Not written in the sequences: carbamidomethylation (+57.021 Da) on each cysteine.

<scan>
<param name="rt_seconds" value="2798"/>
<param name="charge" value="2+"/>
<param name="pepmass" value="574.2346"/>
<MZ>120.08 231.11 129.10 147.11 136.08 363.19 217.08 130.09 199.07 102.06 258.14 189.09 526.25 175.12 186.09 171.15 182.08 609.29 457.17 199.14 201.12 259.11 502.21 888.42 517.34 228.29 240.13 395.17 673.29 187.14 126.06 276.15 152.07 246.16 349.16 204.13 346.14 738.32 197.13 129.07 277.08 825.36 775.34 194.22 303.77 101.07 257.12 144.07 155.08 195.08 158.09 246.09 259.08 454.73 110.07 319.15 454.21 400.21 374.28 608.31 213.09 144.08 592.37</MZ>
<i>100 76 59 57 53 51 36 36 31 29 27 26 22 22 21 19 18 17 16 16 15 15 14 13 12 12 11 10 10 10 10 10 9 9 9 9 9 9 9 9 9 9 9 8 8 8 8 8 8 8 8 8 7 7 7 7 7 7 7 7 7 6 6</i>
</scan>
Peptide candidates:
1. [Gln->pyro-Glu]-QFSEM[Oxidation]YSEK	confident, 99%
Modified residues: cyclisation to pyroglutamate on the N-terminus and oxidation on M5
Formula: C50H70N10O19S
Precursor mass error: +0.6 ppm
Share of listed intensity explained: 64%
Bond coverage: 7 of 8
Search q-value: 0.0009
Source protein: Eukaryotic translation elongation factor 2 (eEF2, P13060)
Species: Drosophila melanogaster
Matched peaks:
101.07 → imm Q
102.06 → imm E
120.08 → imm F
129.10 → y1-H2O
130.09 → y1-NH3
136.08 → imm Y
147.11 → y1
189.09 → internal-SE-CO
199.07 → internal-SE-H2O
217.08 → internal-SE
231.11 → a2
258.14 → y2-H2O
259.08 → internal-EM[Oxidation]-H2O
259.11 → b2
276.15 → y2
277.08 → internal-EM[Oxidation]
346.14 → b3
363.19 → y3
457.17 → b4-H2O
526.25 → y4
609.29 → y5-CH4SO
673.29 → y5
825.36 → y7-CH4SO

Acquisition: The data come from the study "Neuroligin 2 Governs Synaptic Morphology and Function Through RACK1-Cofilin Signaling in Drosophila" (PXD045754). organism=Drosophila melanogaster. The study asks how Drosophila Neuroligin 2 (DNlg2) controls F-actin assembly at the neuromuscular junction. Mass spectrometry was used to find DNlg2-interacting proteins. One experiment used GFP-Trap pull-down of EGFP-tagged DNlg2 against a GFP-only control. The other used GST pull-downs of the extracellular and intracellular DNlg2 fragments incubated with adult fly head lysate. The sample: extract: affinity pull-down. The protease here was trypsin. Peptides were fragmented with HCD and the spectra were recorded on Q Exactive.